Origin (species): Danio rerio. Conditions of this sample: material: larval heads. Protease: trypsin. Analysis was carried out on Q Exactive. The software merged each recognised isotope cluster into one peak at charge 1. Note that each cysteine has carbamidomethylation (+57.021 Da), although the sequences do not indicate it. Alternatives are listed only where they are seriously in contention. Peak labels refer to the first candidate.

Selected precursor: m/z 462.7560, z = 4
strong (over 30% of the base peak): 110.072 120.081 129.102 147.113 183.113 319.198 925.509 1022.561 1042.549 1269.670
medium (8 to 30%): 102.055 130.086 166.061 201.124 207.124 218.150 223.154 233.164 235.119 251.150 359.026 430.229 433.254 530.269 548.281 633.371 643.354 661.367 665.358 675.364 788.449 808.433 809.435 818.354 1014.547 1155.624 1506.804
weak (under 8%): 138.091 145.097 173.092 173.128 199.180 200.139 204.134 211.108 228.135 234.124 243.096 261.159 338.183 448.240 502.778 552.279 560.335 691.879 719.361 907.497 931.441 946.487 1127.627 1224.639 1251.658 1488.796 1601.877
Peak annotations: 147.113 y1 | 218.150 y2 | 319.198 y3 | 448.240 y4 | 675.364 y6 | 338.183 y6²⁺ | 788.449 y7 | 925.509 y8 | 1022.561 y9 | 1506.804 y13 | 129.102 y1-H2O | 130.086 y1-NH3 | 200.139 y2-H2O | 430.229 y4-H2O | 907.497 y8-H2O | 502.778 y9-H2O²⁺ | 1488.796 y13-H2O | 1601.877 y14-H2O | 211.108 b2-H2O | 548.281 b5-H2O | 661.367 b6-H2O | 808.433 b7-H2O | 1042.549 b9-H2O | 1155.624 b10-H2O | 1269.670 b11-H2O | 691.879 b12-H2O²⁺ | 102.055 a1 | 201.124 a2 | 145.097 internal-TA-CO | 173.092 internal-TA | 207.124 internal-PH-CO | 223.154 internal-LH-CO | 228.135 internal-IN | 233.164 internal-LF-CO | 235.119 internal-PH | 251.150 internal-LH | 261.159 internal-LF | 110.072 Imm-H | 120.081 Imm-F
Candidate peptides:
1. EVLHSLFPHINIETAK, 0.99
Modifications: none; Molecular formula: C85H134N22O24; Calculated mass: 1846.9941 Da; Backbone bonds with an ion: 9 of 15; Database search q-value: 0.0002; Source protein: Ribosome-binding protein 1a (rrbp1a, B8A4D7); Protein positions: 998-1013; Taxon: Danio rerio; Neutral mass: 1846.995 Da; Stretches of unproven order: E1-L3, H4-F7, N11-I12